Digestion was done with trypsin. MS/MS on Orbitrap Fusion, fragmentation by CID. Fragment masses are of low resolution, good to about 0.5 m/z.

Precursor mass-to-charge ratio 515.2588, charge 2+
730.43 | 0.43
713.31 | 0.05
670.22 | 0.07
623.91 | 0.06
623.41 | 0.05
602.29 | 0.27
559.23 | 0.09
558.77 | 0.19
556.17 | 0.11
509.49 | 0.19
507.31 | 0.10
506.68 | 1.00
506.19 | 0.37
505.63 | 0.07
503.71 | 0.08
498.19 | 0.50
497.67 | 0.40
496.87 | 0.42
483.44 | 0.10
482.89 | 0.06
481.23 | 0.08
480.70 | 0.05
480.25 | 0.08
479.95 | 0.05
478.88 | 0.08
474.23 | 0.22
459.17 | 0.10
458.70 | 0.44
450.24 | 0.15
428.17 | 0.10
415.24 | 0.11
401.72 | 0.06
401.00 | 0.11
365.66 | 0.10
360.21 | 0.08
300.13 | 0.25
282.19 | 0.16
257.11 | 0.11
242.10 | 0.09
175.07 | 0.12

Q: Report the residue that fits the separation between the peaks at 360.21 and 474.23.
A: A residue mass of 114.04, that of asparagine (N), matches the observed gap of 114.02.

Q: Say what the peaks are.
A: y1+ +R (175.07), y3+ +GQ (360.21), y4+ +N (474.23), y5+ +Q (602.29), y6+ +Q (730.43), y6++ (365.66), y7++ +V (415.24), y8++ +S (458.70), b3+ +[Acetyl]-ASV (300.13), b4+ +Q (428.17), b5+ +Q (556.17), b6+ +N (670.22), y6-NH3+ (713.31), b3-H2O+ (282.19), parent-H2O++ (506.68)

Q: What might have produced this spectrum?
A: [Acetyl]-ASVQQNGQR - 99%

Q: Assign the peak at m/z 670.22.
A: What appears at m/z 670.22 is b6+, namely the first 6 residues (ASVQQN), charge 1+.

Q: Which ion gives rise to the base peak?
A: That's parent-H2O++ at m/z 506.68, in other words the whole peptide after loss of water.